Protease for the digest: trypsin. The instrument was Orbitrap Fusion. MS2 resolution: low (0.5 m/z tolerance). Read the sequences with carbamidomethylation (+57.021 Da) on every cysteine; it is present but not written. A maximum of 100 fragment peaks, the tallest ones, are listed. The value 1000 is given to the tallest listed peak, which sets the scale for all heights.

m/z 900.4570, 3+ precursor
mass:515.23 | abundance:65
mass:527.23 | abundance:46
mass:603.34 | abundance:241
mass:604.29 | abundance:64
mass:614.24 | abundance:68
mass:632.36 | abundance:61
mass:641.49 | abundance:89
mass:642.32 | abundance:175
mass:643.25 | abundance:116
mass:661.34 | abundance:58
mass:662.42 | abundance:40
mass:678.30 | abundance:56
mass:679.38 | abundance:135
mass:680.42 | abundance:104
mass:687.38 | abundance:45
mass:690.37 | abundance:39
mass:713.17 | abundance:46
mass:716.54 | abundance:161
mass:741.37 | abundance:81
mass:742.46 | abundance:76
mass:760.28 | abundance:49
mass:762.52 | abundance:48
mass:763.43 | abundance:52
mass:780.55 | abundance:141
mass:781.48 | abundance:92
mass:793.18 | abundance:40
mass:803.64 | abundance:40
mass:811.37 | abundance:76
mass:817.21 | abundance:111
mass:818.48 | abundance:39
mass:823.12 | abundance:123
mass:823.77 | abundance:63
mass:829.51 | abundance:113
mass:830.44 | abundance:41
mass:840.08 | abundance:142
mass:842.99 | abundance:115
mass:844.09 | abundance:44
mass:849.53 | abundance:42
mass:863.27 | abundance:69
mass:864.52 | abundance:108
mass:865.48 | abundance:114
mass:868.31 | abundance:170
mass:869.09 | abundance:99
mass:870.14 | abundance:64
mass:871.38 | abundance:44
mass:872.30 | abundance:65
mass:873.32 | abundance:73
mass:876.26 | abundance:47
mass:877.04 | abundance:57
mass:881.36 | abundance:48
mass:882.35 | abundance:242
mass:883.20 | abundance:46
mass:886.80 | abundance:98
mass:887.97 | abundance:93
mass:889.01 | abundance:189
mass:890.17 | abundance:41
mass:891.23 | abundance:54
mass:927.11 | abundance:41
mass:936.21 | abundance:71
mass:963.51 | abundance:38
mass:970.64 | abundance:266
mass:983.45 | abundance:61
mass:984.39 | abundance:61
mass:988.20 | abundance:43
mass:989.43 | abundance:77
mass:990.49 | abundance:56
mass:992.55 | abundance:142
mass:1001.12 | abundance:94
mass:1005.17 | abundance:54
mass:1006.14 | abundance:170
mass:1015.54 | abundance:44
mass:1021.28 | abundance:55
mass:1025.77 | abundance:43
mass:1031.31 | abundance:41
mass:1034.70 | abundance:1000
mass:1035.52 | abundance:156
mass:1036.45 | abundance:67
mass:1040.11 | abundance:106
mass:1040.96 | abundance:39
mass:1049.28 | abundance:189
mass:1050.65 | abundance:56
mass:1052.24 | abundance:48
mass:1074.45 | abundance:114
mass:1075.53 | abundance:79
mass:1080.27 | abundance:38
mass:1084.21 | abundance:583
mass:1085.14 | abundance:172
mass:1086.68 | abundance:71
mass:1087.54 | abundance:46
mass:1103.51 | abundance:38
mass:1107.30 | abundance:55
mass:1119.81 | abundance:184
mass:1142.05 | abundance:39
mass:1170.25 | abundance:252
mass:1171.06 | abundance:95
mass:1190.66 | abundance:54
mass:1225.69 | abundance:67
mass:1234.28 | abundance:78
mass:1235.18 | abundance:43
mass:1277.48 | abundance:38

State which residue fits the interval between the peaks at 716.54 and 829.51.
Gap of 112.97 observed, consistent with residue mass 113.08 for leucine or isoleucine (L/I).

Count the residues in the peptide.
Length: 26 residues.

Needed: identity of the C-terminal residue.
Lysine [K].

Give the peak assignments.
1034.70 y20^2+, 1084.21 y21^2+, 970.64 y18^2+, 1170.25 y23^2+, 603.34 y5, 1049.28 b21^2+, 1119.81 y22^2+, 868.31 y16^2+, 1006.14 y19^2+, 716.54 y6, 992.55 b20^2+, 840.08 y15^2+, 780.55 y23^3+, 842.99 b17^2+, 829.51 y7, 1040.11 b21-H2O^2+, 1086.68 y10, 604.29 y5 isotope, 632.36 b6, 760.28 b8, 1087.54 y10 isotope, 1015.54 y9, 830.44 y7 isotope

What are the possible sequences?
#1 TMQTAVGAFGGPEHTQADALLPLM[+15.9949]VK (confidence 0.99)

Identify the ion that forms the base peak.
m/z 1034.70 represents y20^2+, namely the last 20 residues (GAFGGPEHTQADALLPLMVK), charge 2+.